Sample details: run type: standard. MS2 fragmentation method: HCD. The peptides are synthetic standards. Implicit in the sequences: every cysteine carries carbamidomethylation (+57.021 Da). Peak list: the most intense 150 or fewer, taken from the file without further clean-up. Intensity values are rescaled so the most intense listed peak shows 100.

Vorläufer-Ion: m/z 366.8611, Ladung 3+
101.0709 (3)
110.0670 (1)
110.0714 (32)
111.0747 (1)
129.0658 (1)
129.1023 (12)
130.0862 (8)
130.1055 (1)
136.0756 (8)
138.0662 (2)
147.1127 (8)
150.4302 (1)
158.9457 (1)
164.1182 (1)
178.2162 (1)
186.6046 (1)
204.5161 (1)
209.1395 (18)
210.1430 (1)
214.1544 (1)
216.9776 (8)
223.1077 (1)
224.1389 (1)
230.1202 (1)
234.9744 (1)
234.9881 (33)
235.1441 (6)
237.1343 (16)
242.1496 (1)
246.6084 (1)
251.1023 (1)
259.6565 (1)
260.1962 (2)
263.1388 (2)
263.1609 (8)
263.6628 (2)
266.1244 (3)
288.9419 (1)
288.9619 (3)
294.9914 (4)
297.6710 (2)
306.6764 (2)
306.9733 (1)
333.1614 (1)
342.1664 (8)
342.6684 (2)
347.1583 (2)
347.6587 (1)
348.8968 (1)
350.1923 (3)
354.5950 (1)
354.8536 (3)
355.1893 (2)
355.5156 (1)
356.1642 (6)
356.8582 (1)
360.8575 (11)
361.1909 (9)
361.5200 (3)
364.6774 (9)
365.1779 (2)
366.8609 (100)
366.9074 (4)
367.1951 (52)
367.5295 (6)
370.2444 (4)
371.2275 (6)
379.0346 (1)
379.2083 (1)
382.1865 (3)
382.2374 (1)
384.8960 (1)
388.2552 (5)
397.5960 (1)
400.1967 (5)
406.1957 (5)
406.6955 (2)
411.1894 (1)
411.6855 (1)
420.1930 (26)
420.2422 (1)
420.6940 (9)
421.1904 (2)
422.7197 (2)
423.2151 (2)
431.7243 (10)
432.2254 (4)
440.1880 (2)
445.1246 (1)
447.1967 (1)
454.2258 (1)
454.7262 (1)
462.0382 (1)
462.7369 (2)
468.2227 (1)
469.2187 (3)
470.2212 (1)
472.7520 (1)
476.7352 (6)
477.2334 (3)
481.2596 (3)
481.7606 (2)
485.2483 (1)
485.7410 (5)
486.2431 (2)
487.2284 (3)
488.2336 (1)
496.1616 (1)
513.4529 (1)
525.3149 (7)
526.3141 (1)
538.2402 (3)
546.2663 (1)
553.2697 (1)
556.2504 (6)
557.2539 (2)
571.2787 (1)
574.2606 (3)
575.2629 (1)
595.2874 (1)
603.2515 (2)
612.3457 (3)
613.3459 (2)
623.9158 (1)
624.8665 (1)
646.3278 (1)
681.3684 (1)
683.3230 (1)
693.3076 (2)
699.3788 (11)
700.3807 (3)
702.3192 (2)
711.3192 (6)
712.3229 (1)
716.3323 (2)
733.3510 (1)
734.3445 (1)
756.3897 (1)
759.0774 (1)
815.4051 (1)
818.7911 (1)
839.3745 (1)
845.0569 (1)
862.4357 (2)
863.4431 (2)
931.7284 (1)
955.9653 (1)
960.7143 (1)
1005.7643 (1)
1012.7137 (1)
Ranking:
  HVYSSHQLK	99%
PTMs: none
Chemical formula: C49H75N15O14
Error: -0.3 ppm
Share of listed intensity explained: 76%
Backbone bonds with an ion: 8 of 8
Observed mass: 1097.561 Da
Explained peaks: 147.1127 (y1); 260.1962 (y2); 388.2552 (y3); 525.3149 (y4); 263.1609 (y4++); 612.3457 (y5); 306.6764 (y5++); 699.3788 (y6); 350.1923 (y6++); 862.4357 (y7); 431.7243 (y7++); 481.2596 (y8++); 237.1343 (b2); 400.1967 (b3); 487.2284 (b4); 574.2606 (b5); 711.3192 (b6); 356.1642 (b6++); 839.3745 (b7); 420.1930 (b7++); 476.7352 (b8++); 129.1023 (y1-H2O); 130.0862 (y1-NH3); 370.2444 (y3-H2O); 371.2275 (y3-NH3); 297.6710 (y5-H2O++); 681.3684 (y6-H2O); 422.7197 (y7-H2O++); 423.2151 (y7-NH3++); 110.0670 (b2-H2O++); 382.1865 (b3-H2O); 469.2187 (b4-H2O); 556.2504 (b5-H2O); 693.3076 (b6-H2O); 347.1583 (b6-H2O++); 411.1894 (b7-H2O++); 468.2227 (b8-NH3++); 209.1395 (a2); 546.2663 (a5); 683.3230 (a6); 360.8575 (precursor-H2O+++); 366.8609 (precursor+++); 214.1544 (int QL-CO); 223.1077 (int YS-CO); 235.1441 (int VY-CO); 242.1496 (int QL); 251.1023 (int YS); 263.1388 (int VY); 266.1244 (int HQ); 379.2083 (int HQL); 440.1880 (int SSHQ); 101.0709 (immonium Q); 110.0714 (immonium H); 136.0756 (immonium Y); 111.0747 (immonium H 13C); 130.1055 (y1-H2O 13C); 210.1430 (a2 13C); 263.6628 (y4++ 13C); 347.6587 (b6-H2O++ 13C); 361.1909 (precursor-H2O+++ 13C); 367.1951 (precursor+++ 13C); 367.5295 (precursor+++ 13C2); 420.6940 (b7++ 13C); 432.2254 (y7++ 13C); 470.2212 (b4-H2O 13C); 477.2334 (b8++ 13C); 481.7606 (y8++ 13C); 488.2336 (b4 13C); 526.3141 (y4 13C); 557.2539 (b5-H2O 13C); 575.2629 (b5 13C); 613.3459 (y5 13C); 700.3807 (y6 13C); 712.3229 (b6 13C); 863.4431 (y7 13C)